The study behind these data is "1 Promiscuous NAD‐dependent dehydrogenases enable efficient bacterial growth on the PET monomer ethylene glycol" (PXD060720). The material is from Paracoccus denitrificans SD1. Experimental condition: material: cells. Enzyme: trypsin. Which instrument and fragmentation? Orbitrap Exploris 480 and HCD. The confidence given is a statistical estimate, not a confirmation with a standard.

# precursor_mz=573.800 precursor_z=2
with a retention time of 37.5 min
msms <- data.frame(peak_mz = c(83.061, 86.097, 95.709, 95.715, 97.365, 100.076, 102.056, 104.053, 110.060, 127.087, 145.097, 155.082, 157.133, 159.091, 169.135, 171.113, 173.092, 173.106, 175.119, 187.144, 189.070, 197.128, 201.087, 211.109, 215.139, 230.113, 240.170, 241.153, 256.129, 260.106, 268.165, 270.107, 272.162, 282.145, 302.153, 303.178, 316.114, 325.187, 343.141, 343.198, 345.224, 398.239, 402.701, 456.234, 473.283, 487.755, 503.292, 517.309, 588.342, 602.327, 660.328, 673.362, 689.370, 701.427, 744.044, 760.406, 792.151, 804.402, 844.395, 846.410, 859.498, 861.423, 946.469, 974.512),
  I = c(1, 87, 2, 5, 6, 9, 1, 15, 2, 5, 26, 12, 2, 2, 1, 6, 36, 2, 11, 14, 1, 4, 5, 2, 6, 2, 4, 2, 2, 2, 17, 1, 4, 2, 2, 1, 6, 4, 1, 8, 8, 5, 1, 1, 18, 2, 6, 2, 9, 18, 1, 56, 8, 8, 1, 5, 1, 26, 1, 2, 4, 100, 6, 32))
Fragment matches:
861.423  y8
86.097  immonium L/I
673.362  y6
173.092  b2
974.512  y9
145.097  a2
804.402  y7
602.327  y5
473.283  y4
268.165  b3-H2O
104.053  immonium M
187.144  int. TL-CO
155.082  b2-H2O
175.119  y1
343.198  b4
345.224  y3
171.113  int. LG
215.139  int. TL
197.128  int. TL-H2O
272.162  int. TLG
325.187  b4-H2O
487.755  y9++
302.153  int. LGM
260.106  int. GMA
844.395  y8-NH3
402.701  y7++
456.234  b5-H2O
102.056  immonium E
189.070  int. GM
Match: ATLGMAEQGLR - 0.99
PTMs: none
Molecular formula: C47H83N15O16S
Share of listed intensity explained: 81%
Bond coverage: 8 of 10
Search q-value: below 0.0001
Neutral mass: 1145.585 Da
Probable co-eluting peptide: AEDAAWSLQR, 2+, precursor 573.78. Ions: b2 201.087, y2 303.178, b3 316.114, y4 503.292, y5 689.370, y6 760.406, y8 946.469